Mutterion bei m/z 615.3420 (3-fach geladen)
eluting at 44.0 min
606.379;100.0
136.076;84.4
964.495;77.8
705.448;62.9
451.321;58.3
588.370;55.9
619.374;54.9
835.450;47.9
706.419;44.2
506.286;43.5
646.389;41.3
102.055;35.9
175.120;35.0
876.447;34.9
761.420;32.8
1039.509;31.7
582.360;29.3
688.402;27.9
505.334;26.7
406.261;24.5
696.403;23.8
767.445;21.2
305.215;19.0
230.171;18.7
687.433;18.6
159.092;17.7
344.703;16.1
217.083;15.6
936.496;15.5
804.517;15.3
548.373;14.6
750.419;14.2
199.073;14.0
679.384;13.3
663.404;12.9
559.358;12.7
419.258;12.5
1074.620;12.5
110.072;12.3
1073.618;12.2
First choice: [TMTpro]-NSLSEEIANMK[TMTpro]
Posterior probability: 99%
Modified residues: a TMTpro tag on the N-terminus and a TMTpro tag on K11; Elemental formula: C66[13C]14H136N16[15N]4O26S; Monoisotopic mass: 1843.0006 Da; Precursor error: +1.9 ppm; Share of listed intensity explained: 39%; Protein match: Liprin-alpha-3 (Ppfia3, P60469); Location: 460-470; Measured neutral mass: 1843.004 Da; Stretches of unproven order: S4-E5
Peak labels: imm(E) 102.055 | whole tag 305.215 | b1 419.258 | y1 451.321 | b2 506.286 | y2 582.360 | b3 619.374 | y3-NH3 679.384 | b4-H2O 688.402 | y3 696.403 | y4-NH3 750.419 | y4 767.445 | b5 835.450 | a6 936.496 | b6 964.495

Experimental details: The sample derives from Mus musculus. Conditions of this sample: material: medial prefrontal cortex. Digestion: trypsin. Acquisition was done on Orbitrap Fusion Lumos.